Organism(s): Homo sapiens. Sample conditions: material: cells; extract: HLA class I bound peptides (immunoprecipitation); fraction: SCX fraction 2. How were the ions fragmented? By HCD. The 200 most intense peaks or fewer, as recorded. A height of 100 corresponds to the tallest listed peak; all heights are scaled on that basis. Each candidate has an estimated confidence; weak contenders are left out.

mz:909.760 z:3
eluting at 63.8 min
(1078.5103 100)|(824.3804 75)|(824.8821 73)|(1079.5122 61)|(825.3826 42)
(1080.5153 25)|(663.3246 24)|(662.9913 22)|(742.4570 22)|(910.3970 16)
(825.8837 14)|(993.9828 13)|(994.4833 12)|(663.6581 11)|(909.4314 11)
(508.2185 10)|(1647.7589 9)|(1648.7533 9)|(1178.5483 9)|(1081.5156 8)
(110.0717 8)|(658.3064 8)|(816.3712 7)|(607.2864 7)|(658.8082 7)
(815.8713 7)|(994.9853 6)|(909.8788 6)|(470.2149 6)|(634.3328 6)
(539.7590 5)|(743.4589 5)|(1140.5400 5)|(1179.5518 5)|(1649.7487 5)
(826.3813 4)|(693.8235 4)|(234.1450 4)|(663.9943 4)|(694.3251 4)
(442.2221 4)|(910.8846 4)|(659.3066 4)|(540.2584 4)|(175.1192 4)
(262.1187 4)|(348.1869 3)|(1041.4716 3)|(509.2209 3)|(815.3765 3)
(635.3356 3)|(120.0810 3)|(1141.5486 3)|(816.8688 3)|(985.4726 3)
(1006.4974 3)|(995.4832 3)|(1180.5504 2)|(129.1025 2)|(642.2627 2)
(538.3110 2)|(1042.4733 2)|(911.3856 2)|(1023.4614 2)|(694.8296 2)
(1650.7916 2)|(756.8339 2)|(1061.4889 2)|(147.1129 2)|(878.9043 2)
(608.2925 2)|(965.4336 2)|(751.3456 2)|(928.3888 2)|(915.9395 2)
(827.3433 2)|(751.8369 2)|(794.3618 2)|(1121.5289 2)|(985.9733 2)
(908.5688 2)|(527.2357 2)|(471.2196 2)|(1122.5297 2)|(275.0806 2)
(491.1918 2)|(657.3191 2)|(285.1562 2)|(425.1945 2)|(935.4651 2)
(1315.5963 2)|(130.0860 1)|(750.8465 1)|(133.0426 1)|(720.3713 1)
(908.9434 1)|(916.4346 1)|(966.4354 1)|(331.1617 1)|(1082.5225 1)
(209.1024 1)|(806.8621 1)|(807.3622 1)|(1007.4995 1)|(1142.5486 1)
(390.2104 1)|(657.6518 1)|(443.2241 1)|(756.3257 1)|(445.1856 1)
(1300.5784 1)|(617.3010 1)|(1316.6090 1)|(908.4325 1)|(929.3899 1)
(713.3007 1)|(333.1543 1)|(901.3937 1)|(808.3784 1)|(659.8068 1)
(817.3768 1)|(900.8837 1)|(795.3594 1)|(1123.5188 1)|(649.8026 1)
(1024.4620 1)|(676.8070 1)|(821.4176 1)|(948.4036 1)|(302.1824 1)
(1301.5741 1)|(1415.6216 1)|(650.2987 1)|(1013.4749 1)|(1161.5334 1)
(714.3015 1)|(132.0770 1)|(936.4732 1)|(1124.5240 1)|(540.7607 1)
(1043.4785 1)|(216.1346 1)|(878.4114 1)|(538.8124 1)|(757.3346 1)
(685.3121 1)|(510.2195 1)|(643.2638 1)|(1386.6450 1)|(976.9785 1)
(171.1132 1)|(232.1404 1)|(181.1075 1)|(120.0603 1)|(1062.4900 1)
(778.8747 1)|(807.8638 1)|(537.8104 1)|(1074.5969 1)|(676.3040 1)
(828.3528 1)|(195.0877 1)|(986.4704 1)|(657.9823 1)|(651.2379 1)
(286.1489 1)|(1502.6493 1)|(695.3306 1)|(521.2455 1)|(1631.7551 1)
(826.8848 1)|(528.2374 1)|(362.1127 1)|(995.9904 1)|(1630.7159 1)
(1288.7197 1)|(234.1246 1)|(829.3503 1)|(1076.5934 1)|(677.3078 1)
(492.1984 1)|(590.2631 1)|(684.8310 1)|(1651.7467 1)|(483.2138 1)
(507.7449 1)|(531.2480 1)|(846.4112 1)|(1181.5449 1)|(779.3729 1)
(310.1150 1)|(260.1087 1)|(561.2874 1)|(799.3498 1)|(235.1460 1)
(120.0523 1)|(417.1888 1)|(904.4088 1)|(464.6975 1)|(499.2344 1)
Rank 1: (ac)-LC(cam)LHFNPRFNAHGDANTIVC(cam)NSK
Assignment confidence: probable, 90%
Theoretical neutral mass: 2726.2806 Da
Explained intensity: 43%
Backbone bonds with an ion: 15 of 22
Protein's organism: Homo sapiens
Measured neutral mass: 2726.258 Da
Assigned peaks: {"147.11": "y1", "234.15": "y2", "348.19": "y3", "508.22": "y4", "607.29": "y5", "720.37": "y6", "821.42": "y7", "935.47": "y8", "1006.50": "y9", "1121.53": "y10", "1178.55": "y11", "1315.60": "y12", "658.31": "y12 2+", "1386.65": "y13", "693.82": "y13 2+", "750.85": "y14 2+", "1647.76": "y15", "824.38": "y15 2+", "129.10": "y1-H2O", "130.09": "y1-NH3", "216.13": "y2-H2O", "331.16": "y3-NH3", "491.19": "y4-NH3", "590.26": "y5-NH3", "685.31": "y13-NH3 2+", "1630.72": "y15-NH3", "815.38": "y15-H2O 2+", "815.87": "y15-NH3 2+", "310.12": "internal HGD", "333.15": "internal FNA", "362.11": "internal C(cam)NS", "470.21": "internal FNAH", "110.07": "H immonium", "120.08": "F immonium", "133.04": "C(cam) immonium", "235.15": "y2 iso1", "471.22": "internal FNAH iso1", "492.20": "y4-NH3 iso1", "509.22": "y4 iso1", "510.22": "y4 iso2", "608.29": "y5 iso1", "658.81": "y12 2+ iso1", "659.31": "y12 2+ iso2", "659.81": "y12 2+ iso3", "694.33": "y13 2+ iso1", "694.83": "y13 2+ iso2", "695.33": "y13 2+ iso3", "751.35": "y14 2+ iso1", "816.37": "y15-NH3 2+ iso1", "816.87": "y15-NH3 2+ iso2", "817.38": "y15-NH3 2+ iso3", "824.88": "y15 2+ iso1", "825.38": "y15 2+ iso2", "825.88": "y15 2+ iso3", "936.47": "y8 iso1", "1007.50": "y9 iso1", "1122.53": "y10 iso1", "1179.55": "y11 iso1", "1180.55": "y11 iso2", "1181.54": "y11 iso3", "1316.61": "y12 iso1", "1648.75": "y15 iso1", "1649.75": "y15 iso2"}